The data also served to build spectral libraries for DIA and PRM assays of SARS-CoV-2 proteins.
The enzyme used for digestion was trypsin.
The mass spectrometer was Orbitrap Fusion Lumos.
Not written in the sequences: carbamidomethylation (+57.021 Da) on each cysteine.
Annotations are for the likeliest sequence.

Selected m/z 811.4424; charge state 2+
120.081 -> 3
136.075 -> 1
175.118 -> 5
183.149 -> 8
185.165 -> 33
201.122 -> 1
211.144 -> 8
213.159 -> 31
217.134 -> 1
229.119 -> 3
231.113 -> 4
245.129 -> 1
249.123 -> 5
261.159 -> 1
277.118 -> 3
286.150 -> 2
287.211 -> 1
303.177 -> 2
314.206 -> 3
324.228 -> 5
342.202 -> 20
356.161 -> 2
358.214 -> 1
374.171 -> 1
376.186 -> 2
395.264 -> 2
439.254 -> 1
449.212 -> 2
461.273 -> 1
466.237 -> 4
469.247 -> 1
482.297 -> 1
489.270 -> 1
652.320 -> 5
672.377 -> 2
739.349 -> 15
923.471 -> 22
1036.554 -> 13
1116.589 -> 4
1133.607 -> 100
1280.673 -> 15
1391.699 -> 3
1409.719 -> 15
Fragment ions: 175.118 (y(1) +R), 303.177 (y(2) +Q), 466.237 (y(3) +Y), 652.320 (y(4) +W), 739.349 (y(5) +S), 923.471 (y(7) +LA), 1036.554 (y(8) +L), 1133.607 (y(9) +P), 1280.673 (y(10) +F), 1409.719 (y(11) +E), 213.159 (b(2) +LV), 342.202 (b(3) +E), 489.270 (b(4) +F), 286.150 (y(2)-NH3), 449.212 (y(3)-NH3), 1116.589 (y(9)-NH3), 1391.699 (y(11)-H2O), 185.165 (a(2)), 314.206 (a(3)), 461.273 (a(4)), 183.149 (internal PL-CO), 201.122 (internal VE-CO), 211.144 (internal PL), 217.134 (internal FP-CO), 229.119 (internal VE), 245.129 (internal FP), 249.123 (internal EF-CO), 277.118 (internal EF), 324.228 (internal PLL), 356.161 (internal EFP-H2O), 358.214 (internal FPL), 374.171 (internal EFP), 376.186 (internal VEF), 395.264 (internal PLLA), 482.297 (internal PLLAS), 120.081 (immonium F), 136.075 (immonium Y)
Best match: LVEFPLLASWYQR, 99%
PTMs: none
Elemental formula: C79H116N18O19
Theoretical neutral mass: 1620.8664 Da
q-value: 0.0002
Order taken from the database: L1-V2, L7-A8